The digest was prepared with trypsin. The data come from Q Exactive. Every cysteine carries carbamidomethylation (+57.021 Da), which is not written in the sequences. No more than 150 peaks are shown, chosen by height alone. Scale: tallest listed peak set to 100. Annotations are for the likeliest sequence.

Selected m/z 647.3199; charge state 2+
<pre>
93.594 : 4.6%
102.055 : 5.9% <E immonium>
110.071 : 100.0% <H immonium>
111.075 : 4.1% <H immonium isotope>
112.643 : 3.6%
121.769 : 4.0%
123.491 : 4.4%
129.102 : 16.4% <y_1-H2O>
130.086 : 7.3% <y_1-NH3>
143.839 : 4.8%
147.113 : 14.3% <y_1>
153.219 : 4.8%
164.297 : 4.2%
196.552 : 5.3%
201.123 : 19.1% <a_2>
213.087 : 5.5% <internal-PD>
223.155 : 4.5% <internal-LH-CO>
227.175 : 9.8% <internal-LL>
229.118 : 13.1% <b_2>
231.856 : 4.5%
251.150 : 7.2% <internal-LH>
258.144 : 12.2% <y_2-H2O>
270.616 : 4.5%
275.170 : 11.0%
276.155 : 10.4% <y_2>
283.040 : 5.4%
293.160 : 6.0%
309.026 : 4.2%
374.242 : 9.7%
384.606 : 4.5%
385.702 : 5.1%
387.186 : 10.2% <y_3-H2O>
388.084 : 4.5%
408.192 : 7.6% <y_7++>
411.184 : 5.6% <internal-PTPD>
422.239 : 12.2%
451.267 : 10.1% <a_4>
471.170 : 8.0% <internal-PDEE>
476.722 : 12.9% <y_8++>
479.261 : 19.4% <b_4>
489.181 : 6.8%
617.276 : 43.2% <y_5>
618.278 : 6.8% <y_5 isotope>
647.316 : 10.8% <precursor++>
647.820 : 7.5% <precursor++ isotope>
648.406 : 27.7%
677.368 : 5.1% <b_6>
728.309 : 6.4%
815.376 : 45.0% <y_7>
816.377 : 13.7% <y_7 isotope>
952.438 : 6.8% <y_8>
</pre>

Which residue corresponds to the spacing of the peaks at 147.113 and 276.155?
It works out to 129.042, which fits glutamate (E) (residue mass 129.043).

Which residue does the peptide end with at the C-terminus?
Lysine (K)

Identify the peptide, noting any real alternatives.
  DLLHPTPDEEK: 98%

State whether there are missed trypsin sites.
Missed cleavages: none.

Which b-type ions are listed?
b2, b4 and b6.

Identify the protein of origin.
40S ribosomal protein S27 (rps27.2, A0A671WDT8), residues 10 to 20.